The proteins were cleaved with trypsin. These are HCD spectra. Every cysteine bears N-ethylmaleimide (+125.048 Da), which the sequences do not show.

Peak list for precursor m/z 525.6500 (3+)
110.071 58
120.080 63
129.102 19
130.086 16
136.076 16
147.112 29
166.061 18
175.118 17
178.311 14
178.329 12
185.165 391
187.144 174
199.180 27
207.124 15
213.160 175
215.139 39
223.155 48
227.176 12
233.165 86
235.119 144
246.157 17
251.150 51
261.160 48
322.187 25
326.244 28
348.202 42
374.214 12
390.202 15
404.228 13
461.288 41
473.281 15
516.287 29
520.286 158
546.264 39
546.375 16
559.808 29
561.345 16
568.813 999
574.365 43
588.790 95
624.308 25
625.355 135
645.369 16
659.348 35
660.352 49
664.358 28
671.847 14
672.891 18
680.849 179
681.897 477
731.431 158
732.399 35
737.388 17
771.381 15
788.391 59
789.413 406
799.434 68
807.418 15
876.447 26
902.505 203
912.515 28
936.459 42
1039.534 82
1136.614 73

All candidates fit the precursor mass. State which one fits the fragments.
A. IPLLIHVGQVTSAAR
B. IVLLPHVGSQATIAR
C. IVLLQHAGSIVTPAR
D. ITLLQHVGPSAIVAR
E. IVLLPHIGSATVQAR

Answer: E, IVLLPHIGSATVQAR. How many b and y ions match? 6 for A, 11 for B, 9 for C, 4 for D and 15 for E.

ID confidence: 99%
What each peak is: 110.071 immonium H, 175.118 y1, 185.165 a2, 199.180 int LL-CO, 207.124 int PH-CO, 213.160 b2, 223.155 int HI-CO, 227.176 int LL, 235.119 int PH, 246.157 y2, 251.150 int HI, 326.244 b3, 348.202 int LPH, 374.214 y3, 461.288 int LLPH, 473.281 y4, 520.286 y10^2, 559.808 y11-H2O^2, 568.813 y11^2, 625.355 y12^2, 645.369 y6, 672.891 y13-H2O^2, 681.897 y13^2, 731.431 y14^2, 732.399 y7, 902.505 y9, 1136.614 y11